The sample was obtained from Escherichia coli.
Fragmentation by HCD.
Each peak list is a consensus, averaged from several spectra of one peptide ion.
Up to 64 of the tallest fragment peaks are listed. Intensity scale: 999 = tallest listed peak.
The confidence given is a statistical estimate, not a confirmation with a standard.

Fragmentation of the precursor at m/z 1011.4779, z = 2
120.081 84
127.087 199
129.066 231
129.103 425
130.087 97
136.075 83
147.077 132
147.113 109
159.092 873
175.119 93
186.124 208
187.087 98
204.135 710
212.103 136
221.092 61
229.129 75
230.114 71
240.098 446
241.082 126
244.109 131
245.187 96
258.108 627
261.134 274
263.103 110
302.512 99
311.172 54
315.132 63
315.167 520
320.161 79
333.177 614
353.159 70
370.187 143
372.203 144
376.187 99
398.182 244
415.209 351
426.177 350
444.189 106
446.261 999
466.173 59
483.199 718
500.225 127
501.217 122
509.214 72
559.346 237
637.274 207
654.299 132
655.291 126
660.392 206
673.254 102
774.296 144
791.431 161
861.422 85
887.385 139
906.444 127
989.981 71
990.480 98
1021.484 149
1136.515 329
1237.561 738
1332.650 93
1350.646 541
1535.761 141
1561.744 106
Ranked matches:
  EQWGK(carb)LTDDDMTIIEGK (99%)
Modifications: carbamylation on K5 | Elemental formula: C86H136N22O32S | From protein: UPF0337 protein YjbJ (yjbJ, P68206) | Position in protein: 19-35 | Protein's organism: Escherichia coli
Fragment ions: y1-H2O (129.103), y1-NH3 (130.087), y1 (147.113), W immonium (159.092), y2-H2O (186.124), y2 (204.135), int. GK(carb) (229.129), a2 (230.114), b2-H2O (240.098), b2-NH3 (241.082), int. WG (244.109), b2 (258.108), y3-H2O (315.167), y3 (333.177), int. WGK(carb) (415.209), b3-H2O (426.177), b3 (444.189), y4 (446.261), b4-H2O (483.199), y5 (559.346), b5-H2O (654.299), y6 (660.392), y7 (791.431), y9 (1021.484), y10 (1136.515), y11 (1237.561), y12 (1350.646), y14-NH3 (1561.744)